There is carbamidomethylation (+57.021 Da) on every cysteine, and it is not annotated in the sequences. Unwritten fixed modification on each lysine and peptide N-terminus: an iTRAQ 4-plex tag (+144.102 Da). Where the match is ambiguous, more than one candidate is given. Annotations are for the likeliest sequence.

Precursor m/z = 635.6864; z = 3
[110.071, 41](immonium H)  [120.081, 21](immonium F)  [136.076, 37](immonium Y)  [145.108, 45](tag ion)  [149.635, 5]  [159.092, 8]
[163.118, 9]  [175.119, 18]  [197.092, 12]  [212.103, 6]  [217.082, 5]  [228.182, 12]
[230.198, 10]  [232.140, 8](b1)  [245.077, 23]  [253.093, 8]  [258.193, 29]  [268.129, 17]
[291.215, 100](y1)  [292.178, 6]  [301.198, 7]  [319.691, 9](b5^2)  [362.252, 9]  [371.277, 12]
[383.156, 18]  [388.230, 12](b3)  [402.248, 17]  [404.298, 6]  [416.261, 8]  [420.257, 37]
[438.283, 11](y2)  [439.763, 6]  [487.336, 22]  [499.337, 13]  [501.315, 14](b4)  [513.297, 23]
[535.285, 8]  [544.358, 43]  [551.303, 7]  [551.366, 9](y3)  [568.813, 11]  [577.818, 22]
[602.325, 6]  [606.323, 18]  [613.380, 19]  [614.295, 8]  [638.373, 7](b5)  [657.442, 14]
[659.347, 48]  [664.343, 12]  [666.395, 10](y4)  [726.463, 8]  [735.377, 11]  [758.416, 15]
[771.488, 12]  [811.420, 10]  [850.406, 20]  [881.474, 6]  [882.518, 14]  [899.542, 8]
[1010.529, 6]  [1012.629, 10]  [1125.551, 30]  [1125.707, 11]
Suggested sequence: SVGIHYTVTHDLFK (0.99)
Elemental formula: C83[13C]6H137N21[15N]2O23
Mass error: -1.4 ppm
Source protein: A disintegrin and metallopeptidase domain 4 (Adam4, Q8CGQ2)
Position in protein: 214-227
Species: Mus musculus
Observed mass: 1904.037 Da

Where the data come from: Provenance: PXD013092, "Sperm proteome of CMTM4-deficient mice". The sample analysed here came from Mus musculus. The digesting enzyme was trypsin. Recorded on Q Exactive.